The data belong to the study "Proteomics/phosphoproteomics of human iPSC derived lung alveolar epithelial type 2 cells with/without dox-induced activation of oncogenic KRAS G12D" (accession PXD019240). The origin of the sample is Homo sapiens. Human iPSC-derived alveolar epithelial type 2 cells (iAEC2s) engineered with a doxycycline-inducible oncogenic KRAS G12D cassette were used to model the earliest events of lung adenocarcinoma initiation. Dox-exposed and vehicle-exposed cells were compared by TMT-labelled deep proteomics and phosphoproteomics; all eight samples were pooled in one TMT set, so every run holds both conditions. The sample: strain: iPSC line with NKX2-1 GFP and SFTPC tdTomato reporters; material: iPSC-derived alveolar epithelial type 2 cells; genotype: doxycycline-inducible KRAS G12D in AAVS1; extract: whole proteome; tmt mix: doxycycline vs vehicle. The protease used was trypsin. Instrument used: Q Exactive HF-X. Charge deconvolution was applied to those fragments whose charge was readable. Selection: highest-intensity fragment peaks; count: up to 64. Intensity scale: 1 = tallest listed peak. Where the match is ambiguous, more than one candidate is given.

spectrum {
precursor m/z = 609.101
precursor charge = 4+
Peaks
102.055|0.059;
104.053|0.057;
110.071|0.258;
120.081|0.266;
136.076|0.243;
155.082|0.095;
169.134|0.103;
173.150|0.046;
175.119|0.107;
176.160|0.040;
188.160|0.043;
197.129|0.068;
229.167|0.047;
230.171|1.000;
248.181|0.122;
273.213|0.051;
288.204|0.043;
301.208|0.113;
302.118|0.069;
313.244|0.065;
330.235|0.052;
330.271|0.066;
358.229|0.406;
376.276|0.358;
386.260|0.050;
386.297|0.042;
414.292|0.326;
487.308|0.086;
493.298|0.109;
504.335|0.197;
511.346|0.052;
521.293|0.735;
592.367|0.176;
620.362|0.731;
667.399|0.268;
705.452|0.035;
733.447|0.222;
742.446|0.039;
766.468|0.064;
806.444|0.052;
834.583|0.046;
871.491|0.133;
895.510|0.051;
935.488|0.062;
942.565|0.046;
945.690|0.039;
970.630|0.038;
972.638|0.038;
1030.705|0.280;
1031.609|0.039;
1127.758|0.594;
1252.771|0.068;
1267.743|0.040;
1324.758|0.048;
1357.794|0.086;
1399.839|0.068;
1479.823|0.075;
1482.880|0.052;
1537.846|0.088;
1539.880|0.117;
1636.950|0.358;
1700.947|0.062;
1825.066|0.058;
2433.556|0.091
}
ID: (+229.16)-QYVIPGM(+15.99)FK(+229.16)EVYQK(+229.16) (almost certain)
Formula: C106[13C]12H184N21[15N]3O28S | Theoretical neutral mass: 2432.3746 Da | Intensity explained: 63% | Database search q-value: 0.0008 | Taxon: Homo sapiens | Order not fixed by the main ion series: P5-M7
Peak assignments: 376.276 -> y(1), 504.335 -> y(2), 667.399 -> y(3), 766.468 -> y(4), 895.510 -> y(5), 1252.771 -> y(6), 1399.839 -> y(7), 1700.947 -> y(10), 358.229 -> b(1), 521.293 -> b(2), 620.362 -> b(3), 733.447 -> b(4), 487.308 -> y(2)-NH3, 1482.880 -> y(8)-CH4SO, 1636.950 -> y(10)-CH4SO, 330.235 -> a(1), 493.298 -> a(2), 592.367 -> a(3), 705.452 -> a(4), 155.082 -> int PG, 302.118 -> int PGM(+15.99), 806.444 -> int PGM(+15.99)FK(+229.16), 935.488 -> int PGM(+15.99)FK(+229.16)E, 102.055 -> imm. E, 104.053 -> imm. M, 120.081 -> imm. F, 136.076 -> imm. Y, 230.171 -> intact tag